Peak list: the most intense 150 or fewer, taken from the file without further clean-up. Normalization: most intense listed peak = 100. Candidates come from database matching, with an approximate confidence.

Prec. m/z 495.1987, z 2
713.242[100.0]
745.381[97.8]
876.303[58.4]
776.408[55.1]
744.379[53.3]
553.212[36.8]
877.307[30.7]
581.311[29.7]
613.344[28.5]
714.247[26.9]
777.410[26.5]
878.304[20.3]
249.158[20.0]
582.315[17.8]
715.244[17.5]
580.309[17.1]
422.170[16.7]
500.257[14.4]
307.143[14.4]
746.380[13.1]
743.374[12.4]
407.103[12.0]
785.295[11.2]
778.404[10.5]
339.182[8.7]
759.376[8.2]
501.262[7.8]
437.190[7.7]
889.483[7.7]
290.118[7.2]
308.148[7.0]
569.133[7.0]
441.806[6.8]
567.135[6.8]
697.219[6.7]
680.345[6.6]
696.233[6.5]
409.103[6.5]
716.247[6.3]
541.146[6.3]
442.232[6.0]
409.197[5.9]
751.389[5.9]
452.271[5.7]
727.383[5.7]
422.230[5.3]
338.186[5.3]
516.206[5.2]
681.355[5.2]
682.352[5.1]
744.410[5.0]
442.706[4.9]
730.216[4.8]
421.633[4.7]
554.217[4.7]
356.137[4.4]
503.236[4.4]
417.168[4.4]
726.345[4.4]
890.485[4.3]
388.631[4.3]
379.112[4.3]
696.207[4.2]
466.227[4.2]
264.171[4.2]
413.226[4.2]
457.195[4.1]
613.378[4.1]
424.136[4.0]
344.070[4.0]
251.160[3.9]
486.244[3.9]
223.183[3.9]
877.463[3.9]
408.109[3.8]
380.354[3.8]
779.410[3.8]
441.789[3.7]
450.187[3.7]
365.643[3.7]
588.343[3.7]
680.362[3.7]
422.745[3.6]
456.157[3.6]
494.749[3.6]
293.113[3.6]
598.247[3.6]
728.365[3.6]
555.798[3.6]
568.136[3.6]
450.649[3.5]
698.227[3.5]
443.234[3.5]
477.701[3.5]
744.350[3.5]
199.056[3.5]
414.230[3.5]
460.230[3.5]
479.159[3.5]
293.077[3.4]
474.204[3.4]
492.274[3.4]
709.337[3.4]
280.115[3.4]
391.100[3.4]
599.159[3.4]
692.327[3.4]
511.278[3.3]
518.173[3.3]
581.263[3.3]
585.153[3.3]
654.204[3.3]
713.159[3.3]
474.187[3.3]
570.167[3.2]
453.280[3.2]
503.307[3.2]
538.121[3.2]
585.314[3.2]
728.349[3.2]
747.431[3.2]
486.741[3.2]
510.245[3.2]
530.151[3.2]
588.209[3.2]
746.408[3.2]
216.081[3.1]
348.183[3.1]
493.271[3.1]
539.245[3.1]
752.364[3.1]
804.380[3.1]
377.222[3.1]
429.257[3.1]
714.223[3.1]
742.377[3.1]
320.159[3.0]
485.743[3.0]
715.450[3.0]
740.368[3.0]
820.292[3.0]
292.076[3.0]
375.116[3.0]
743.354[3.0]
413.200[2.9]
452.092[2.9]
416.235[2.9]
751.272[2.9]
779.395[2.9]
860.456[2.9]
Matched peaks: 249.158 -> a2, 290.118 -> y2-NH3, 307.143 -> y2, 308.148 -> y2 isotope, 407.103 -> internal C(+57.02)MD, 408.109 -> internal C(+57.02)MD isotope, 422.170 -> y3, 437.190 -> b3, 553.212 -> y4, 554.217 -> y4 isotope, 567.135 -> internal C(+57.02)MDC(+57.02), 568.136 -> internal C(+57.02)MDC(+57.02) isotope, 570.167 -> internal YC(+57.02)MD, 713.242 -> y5, 714.247 -> y5 isotope, 715.244 -> y5 2nd isotope, 716.247 -> y5 3rd isotope, 876.303 -> y6, 877.307 -> y6 isotope, 878.304 -> y6 2nd isotope
Putative IDs:
1. IYC(+57.02)MDC(+57.02)K [95%]
PTMs: carbamidomethylation on C3 and carbamidomethylation on C6 | Theoretical neutral mass: 988.3816 Da | Mass error: +1.2 ppm | Matched intensity: 32% | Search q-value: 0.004 | Measured neutral mass: 988.383 Da

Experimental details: This one is from Adineta vaga. Protein digestion was performed with trypsin. Instrument: timsTOF Pro.